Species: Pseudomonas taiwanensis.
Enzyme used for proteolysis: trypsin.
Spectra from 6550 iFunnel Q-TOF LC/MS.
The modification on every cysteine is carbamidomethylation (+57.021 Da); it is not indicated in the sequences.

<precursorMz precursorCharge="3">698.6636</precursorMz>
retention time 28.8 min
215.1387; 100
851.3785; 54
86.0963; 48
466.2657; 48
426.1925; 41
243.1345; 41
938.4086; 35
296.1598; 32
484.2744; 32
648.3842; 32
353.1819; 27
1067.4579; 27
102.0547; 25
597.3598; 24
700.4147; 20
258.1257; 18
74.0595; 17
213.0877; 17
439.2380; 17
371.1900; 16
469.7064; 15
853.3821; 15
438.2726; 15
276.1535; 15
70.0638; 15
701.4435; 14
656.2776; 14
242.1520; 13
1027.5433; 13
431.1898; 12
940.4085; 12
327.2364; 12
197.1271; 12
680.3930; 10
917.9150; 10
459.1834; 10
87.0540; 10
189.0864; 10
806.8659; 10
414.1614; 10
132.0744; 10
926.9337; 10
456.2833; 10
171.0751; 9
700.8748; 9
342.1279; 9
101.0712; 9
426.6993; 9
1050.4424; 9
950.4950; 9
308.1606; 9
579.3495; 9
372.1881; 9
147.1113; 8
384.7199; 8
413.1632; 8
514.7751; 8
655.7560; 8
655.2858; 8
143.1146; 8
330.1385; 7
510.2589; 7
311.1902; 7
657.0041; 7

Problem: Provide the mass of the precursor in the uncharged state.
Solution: Neutral mass = 3 × (m/z − 1.00728) = 2092.969 Da.

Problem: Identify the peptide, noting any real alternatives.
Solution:
  EIAGLITSNQESPDEAYEK (0.99)

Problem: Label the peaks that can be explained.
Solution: y1+ 147.1113, y1++ 74.0595, y2+ 276.1535, y4+ 510.2589, y7+ 851.3785, y7++ 426.1925, y8+ 938.4086, y8++ 469.7064, y9+ 1067.4579, y11++ 655.2858, b2+ 243.1345, b4+ 371.1900, b5+ 484.2744, b6+ 597.3598, b10+ 1027.5433, y9-NH3+ 1050.4424, y17-NH3++ 917.9150, b3-H2O+ 296.1598, b4-H2O+ 353.1819, b5-H2O+ 466.2657, b6-H2O+ 579.3495, b7-H2O+ 680.3930, a1+ 102.0547, a2+ 215.1387, a5+ 456.2833, int. TS-H2O 171.0751, int. TS 189.0864, int. PD 213.0877, int. IAG 242.1520, int. SNQ 330.1385, int. PDE 342.1279, int. PDEA 413.1632, int. TSNQ 431.1898, int. SNQE 459.1834, imm(P) 70.0638, imm(L/I) 86.0963, imm(N) 87.0540, imm(Q) 101.0712

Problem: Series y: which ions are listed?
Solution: y1, y2, y4, y7, y8, y9 and y11.

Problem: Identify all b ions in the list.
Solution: b2, b4, b5, b6 and b10.

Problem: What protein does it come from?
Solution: NAD(P)H-dependent oxidoreductase (HU747_04155, A0ABR6V2Z2), residues 165 to 183.

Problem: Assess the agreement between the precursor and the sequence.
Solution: The theoretical value, m/z 698.6673, yields a relative error of -5.3 ppm.